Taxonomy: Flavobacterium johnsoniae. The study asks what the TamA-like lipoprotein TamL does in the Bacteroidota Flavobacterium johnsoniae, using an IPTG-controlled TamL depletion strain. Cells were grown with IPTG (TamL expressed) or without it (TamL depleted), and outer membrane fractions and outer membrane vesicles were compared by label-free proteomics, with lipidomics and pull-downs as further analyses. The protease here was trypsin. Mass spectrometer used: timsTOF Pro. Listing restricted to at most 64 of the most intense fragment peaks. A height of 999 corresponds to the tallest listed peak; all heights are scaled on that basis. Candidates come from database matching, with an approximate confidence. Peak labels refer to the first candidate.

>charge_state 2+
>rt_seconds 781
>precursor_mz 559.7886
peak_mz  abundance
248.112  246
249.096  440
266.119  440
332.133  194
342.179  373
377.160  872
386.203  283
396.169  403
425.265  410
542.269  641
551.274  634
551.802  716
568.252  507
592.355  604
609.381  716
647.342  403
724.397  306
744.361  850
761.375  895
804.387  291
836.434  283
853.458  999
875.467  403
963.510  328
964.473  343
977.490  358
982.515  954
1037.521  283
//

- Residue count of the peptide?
  Its length is 9 residues.

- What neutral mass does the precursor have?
  In daltons, 1117.563, from (m/z − 1.00728) × 2.

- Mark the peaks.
  248.112 (b2-H2O) | 249.096 (b2-NH3) | 377.160 (b3-H2O) | 425.265 (y3) | 551.274 (precursor-NH3^2) | 592.355 (y5-NH3) | 609.381 (y5) | 724.397 (y6) | 836.434 (y7-NH3) | 853.458 (y7) | 963.510 (y8-H2O) | 964.473 (y8-NH3)

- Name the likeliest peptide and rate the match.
  HQEDLAHIR, 0.99

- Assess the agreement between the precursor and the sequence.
  The mass error is -0.2 ppm, as the calculated m/z is 559.7887.

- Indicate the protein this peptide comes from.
  Uncharacterized protein (SAMN05444388_103224, A0A1M5KUZ5), residues 11 to 19; number of other genes with the same peptide: 1.

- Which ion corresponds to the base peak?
  At m/z 853.458 the ion is y7, which denotes the last 7 residues (EDLAHIR), charge 1+.